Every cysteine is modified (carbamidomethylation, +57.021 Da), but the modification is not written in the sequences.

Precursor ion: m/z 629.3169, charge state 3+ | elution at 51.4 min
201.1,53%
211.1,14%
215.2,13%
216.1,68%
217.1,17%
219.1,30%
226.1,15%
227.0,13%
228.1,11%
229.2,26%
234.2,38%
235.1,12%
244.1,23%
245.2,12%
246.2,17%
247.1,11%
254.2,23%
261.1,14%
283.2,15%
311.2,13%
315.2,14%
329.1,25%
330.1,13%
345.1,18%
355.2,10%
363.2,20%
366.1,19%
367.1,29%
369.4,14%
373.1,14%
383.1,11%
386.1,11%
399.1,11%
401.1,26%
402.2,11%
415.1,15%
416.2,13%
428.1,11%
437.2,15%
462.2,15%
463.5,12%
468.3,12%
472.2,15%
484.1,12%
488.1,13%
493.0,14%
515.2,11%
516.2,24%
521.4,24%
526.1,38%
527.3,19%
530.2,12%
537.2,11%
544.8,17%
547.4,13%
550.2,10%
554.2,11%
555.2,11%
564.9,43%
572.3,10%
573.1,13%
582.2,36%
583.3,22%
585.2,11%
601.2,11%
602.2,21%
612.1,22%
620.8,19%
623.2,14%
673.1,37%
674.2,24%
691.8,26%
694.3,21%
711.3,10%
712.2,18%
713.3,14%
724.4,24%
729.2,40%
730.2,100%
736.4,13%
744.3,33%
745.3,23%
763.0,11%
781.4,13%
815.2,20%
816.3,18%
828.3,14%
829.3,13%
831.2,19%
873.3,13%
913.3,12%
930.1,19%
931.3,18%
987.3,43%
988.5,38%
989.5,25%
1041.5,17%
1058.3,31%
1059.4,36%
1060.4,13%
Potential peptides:
1. TNLPGVFVAGDAAFYESK: 0.99
Monoisotopic mass: 1884.9258 Da
Error: +1.6 ppm
Bond coverage: 13 of 17
Protein's organism: Bacillus subtilis
Neutral mass: 1884.929 Da
Order not fixed by the main ion series: T1-N2, P4-V6, S17-K18
Ions assigned:
y2 234.2
y3 363.2
y4 526.1
y5 673.1
y6 744.3
y7 815.2
y8 930.1
y9 987.3
y10 1058.3
b2 216.1
b3 329.1
b6 582.2
b7 729.2
b8 828.3
b7-H2O 711.3

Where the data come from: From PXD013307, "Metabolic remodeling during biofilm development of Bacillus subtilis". organism=Bacillus subtilis subsp. subtilis NCIB 3610 = ATCC 6051 = DSM 10. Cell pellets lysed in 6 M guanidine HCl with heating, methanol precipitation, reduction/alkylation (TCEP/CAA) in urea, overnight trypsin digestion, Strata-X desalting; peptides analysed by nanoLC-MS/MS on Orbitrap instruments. Digested with trypsin. Ions fragmented via HCD. The fragment scans are low resolution (about ±0.5 m/z).